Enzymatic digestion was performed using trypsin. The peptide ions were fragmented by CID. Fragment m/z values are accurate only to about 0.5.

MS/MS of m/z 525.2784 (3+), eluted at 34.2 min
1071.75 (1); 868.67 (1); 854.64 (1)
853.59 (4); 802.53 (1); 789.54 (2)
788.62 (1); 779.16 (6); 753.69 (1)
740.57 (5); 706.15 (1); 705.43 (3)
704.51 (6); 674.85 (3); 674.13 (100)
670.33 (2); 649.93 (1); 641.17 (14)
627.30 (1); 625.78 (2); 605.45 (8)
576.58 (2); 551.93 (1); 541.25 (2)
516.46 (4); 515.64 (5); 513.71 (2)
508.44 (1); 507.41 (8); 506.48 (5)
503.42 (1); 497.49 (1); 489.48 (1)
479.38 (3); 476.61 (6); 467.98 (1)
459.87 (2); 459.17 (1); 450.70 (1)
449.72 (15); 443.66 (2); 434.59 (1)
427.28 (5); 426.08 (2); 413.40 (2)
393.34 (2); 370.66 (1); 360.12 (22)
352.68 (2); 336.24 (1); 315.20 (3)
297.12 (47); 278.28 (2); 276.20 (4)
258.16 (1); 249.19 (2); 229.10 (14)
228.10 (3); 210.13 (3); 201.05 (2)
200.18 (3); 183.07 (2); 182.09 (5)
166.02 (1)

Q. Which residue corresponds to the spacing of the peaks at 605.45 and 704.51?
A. Between the peaks lies a gap of 99.06, matching valine (V), for which the residue mass is 99.07.

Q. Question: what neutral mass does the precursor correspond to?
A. 1572.813 Da, where the mass equals 3 times (m/z − 1.00728).

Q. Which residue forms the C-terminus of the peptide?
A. Lysine [K].

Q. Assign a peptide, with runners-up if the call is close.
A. QVPFRELVEAEEK
Probability correct: 99%
Alternatives: none

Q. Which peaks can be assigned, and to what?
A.
200.18,a(2)
228.10,b(2)
276.20,y(2)
297.12,a(3)
352.68,y(6)++
449.72,y(11)+++
605.45,y(5)
641.17,b(11)-H2O++
674.13,y(11)++
704.51,y(6)
705.43,y(6) iso1
740.57,b(6)-NH3
853.59,b(7)-NH3
854.64,b(7)-NH3 iso1

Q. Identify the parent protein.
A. Adenylosuccinate lyase (purB, P12047), residues 386 to 398.